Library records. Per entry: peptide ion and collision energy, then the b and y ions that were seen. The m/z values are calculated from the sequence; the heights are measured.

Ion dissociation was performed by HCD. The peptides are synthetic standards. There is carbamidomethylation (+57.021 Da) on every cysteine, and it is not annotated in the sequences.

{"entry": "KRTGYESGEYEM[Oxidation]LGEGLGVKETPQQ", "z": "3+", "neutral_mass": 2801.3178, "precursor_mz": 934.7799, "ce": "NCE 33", "mz": [147.076,275.135,285.203,372.188,386.251,440.220,443.272,473.235,504.741,586.273,602.278,606.336,650.794,724.312,730.373,735.378,780.854,809.364,816.401,822.410,829.441,873.886,879.432,886.463,902.396,958.938,987.449,990.965,999.547,1008.474,1036.983,1056.568,1165.552,1171.538,1185.611,1216.076,1242.632,1300.580,1355.717], "RelativeIntensity": [45,9,6,100,1,3,2,17,14,14,2,5,35,34,22,20,9,9,1,5,6,7,6,27,9,3,4,2,5,22,3,13,3,7,5,5,12,10,3], "ann": ["y1","y2","b2","y3","b3","b8(2+)","b4","y4","b9(2+)","b10(2+)","y5","b5","b11(2+)","b12(2+)","y6","b6","b13(2+)","b14(2+)","y15(2+)","b7","y7","b15(2+)","b8","y8","b16(2+)","b17(2+)","b18(2+)","y18(2+)","y9","b9","b19(2+)","y10","b21(2+)","b10","y11","b22(2+)","y12","b11","y13"]}

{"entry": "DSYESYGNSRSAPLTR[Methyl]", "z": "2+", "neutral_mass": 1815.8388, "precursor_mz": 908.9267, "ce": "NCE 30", "mz": [189.135,366.130,495.172,500.319,571.356,618.328,658.388,661.844,807.897,851.413,1317.534,1527.671,1628.719], "RelativeIntensity": [17,1,2,6,2,1,6,26,2,100,6,2,6], "ann": ["y1","b3","b4","y4","y5","y11(2+)","y6","y12(2+)","y14(2+)","y15(2+)","b12","b14","b15"]}

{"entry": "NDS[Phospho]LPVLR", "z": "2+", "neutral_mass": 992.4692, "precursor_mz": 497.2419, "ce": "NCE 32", "mz": [175.119,230.077,242.666,288.203,299.208,387.271,397.076,484.324,597.408,764.407], "RelativeIntensity": [13,10,14,5,1,5,4,100,19,4], "ann": ["y1","b2","y4(2+)","y2","y5(2+)","y3","b3","y4","y5","y6"]}

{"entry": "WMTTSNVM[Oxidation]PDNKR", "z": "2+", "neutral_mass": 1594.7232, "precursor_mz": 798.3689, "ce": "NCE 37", "mz": [175.119,303.214,318.127,417.257,419.175,629.337,776.372,875.440,989.483,1076.515,1177.563,1278.611,1409.651], "RelativeIntensity": [34,4,26,58,11,100,32,15,13,18,12,22,5], "ann": ["y1","y2","b2","y3","b3","y5","y6","y7","y8","y9","y10","y11","y12"]}

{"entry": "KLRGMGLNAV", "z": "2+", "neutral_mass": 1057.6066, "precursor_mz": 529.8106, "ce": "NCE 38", "mz": [118.086,189.123,378.731,398.287,435.753,471.271,586.349,604.312,643.371,756.455,817.435,870.498,930.519,941.535], "RelativeIntensity": [68,58,49,16,68,13,23,23,47,78,18,100,12,21], "ann": ["y1","y2","b7(2+)","b3","b8(2+)","b9(2+)","b5","y6","b6","b7","y8","b8","y9","b9"]}

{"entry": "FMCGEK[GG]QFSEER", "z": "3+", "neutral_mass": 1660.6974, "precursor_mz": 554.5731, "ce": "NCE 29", "mz": [175.119,279.116,304.162,334.156,433.204,439.147,519.254,520.236,583.775,612.286,625.211,667.305,692.302,757.822,795.363,1037.501,1223.565], "RelativeIntensity": [24,19,25,3,18,11,16,84,5,16,8,100,62,9,49,10,8], "ann": ["y1","b2","y2","y5(2+)","y3","b3","y7(2+)","y4","y8(2+)","y9(2+)","b5","y5","y10(2+)","y11(2+)","y6","y7","y9"]}

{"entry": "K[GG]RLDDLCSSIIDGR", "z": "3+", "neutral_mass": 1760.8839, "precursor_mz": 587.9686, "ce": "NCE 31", "mz": [175.119,232.140,287.171,347.167,371.696,399.246,428.238,454.219,460.251,508.253,551.769,573.336,595.285,627.357,660.367,742.384,747.400,765.883,855.468,907.430,1015.499,1102.531,1189.563], "RelativeIntensity": [5,53,2,25,12,2,30,8,82,23,5,45,6,6,55,62,100,2,63,30,10,4,7], "ann": ["y1","y2","y5(2+)","y3","b5(2+)","b2","b6(2+)","y8(2+)","y4","b7(2+)","b8(2+)","y5","b9(2+)","b4","y6","b5","y7","b12(2+)","b6","y8","b7","b8","b9"]}

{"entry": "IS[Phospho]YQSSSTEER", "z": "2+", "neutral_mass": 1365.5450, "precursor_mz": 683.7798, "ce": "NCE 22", "mz": [175.119,281.090,304.162,433.204,462.207,534.252,543.739,572.212,621.284,659.244,708.316,795.348,923.406,1086.470,1253.468], "RelativeIntensity": [6,19,14,6,4,11,10,11,28,4,36,100,37,24,9], "ann": ["y1","b2","y2","y3","y8(2+)","y4","y9(2+)","b4","y5","b5","y6","y7","y8","y9","y10"]}

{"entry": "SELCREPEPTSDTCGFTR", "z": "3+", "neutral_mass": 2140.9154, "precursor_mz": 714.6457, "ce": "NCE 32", "mz": [175.119,217.082,276.167,320.647,330.166,371.171,388.174,423.235,436.700,480.257,490.197,501.221,549.748,571.251,600.272,640.287,646.298,684.298,741.335,775.340,826.870,856.362,872.393,906.886,943.394,963.428,984.409,1001.436,1044.442,1098.488,1141.494,1199.536,1270.537,1286.568,1367.590,1401.595], "RelativeIntensity": [10,63,6,2,7,3,6,5,5,24,1,7,2,49,3,30,10,1,47,34,9,27,4,23,66,39,3,100,34,2,51,3,3,1,2,1], "ann": ["y1","b2","y2","y5(2+)","b3","y6(2+)","b6(2+)","y3","b7(2+)","y4","b4","b8(2+)","b9(2+)","y10(2+)","b10(2+)","y5","b5","y12(2+)","y6","b6","y14(2+)","y7","b7","y15(2+)","y8","y16(2+)","b17(2+)","b8","y9","b9","y10","b10","y11","b11","y12","b12"]}

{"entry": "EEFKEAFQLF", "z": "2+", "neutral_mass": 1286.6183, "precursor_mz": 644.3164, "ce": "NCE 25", "mz": [166.086,259.092,279.170,406.161,407.229,441.206,505.235,534.256,554.297,561.777,663.298,734.336,881.404,882.472,1009.463,1029.540,1122.547], "RelativeIntensity": [54,17,100,3,9,3,33,1,6,15,5,18,20,10,92,20,16], "ann": ["y1","b2","y2","b3","y3","b7(2+)","b8(2+)","b4","y4","b9(2+)","b5","b6","b7","y7","b8","y8","b9"]}

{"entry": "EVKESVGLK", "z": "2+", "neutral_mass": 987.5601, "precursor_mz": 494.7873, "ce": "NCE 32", "mz": [147.113,229.118,260.197,317.218,357.213,380.732,416.287,430.266,503.319,573.288,632.361,672.356,729.378,760.456,842.462,859.525], "RelativeIntensity": [86,8,16,40,8,62,16,20,57,1,100,1,5,84,5,5], "ann": ["y1","b2","y2","y3","b3","y7(2+)","y4","y8(2+)","y5","b5","y6","b6","b7","y7","b8","y8"]}